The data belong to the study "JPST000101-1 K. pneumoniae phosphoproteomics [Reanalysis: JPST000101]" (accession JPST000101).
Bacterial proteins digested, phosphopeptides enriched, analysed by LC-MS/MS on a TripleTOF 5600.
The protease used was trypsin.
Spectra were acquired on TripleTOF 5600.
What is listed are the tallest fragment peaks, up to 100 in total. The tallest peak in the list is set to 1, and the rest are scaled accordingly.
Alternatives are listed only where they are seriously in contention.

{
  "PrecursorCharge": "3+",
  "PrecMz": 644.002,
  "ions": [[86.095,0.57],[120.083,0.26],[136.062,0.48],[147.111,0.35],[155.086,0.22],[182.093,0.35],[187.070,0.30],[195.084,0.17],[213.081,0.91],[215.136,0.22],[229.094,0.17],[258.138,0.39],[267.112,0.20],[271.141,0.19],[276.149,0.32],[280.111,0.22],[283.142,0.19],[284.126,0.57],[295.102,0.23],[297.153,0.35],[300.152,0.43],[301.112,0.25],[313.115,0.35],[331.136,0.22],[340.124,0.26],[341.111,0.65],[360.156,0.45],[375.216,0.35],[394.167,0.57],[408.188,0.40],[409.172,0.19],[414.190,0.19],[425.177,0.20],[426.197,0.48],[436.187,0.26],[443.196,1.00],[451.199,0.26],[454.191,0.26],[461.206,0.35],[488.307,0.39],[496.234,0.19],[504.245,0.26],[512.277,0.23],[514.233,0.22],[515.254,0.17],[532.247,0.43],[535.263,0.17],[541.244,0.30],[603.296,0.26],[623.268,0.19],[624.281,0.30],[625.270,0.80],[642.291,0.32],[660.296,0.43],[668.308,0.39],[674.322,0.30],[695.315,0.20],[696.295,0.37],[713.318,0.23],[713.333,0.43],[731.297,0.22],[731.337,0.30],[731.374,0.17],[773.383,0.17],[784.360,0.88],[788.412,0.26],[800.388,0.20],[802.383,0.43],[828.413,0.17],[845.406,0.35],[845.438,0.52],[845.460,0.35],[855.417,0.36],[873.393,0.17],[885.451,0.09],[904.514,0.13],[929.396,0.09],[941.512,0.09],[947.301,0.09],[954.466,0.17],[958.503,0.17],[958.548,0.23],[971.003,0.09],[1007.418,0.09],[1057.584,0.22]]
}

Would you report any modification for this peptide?
No modifications to list.

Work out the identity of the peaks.
147.11 (y1 +K) | 375.22 (y3 +VE) | 488.31 (y4 +I) | 788.41 (y7 +NGE) | 845.44 (y8 +G) | 958.50 (y9 +L) | 1057.58 (y10 +V) | 297.15 (b3 +QAP) | 660.30 (b6 +DFT) | 731.34 (b7 +A) | 802.38 (b8 +A) | 873.39 (b9 +A) | 828.41 (y8-NH3) | 941.51 (y9-NH3) | 182.09 (b2-H2O) | 394.17 (b4-H2O) | 541.24 (b5-H2O) | 642.29 (b6-H2O) | 713.33 (b7-H2O) | 784.36 (b8-H2O) | 954.47 (b10-H2O) | 845.41 (a9) | 229.09 (GNG internal) | 300.15 (GEI internal) | 301.11 (NGE internal) | 360.16 (PDF internal) | 86.10 (imm L/I) | 120.08 (imm F)

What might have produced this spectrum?
QAPDFTAAAVLGNGEIVEK
Chance of being right: 99%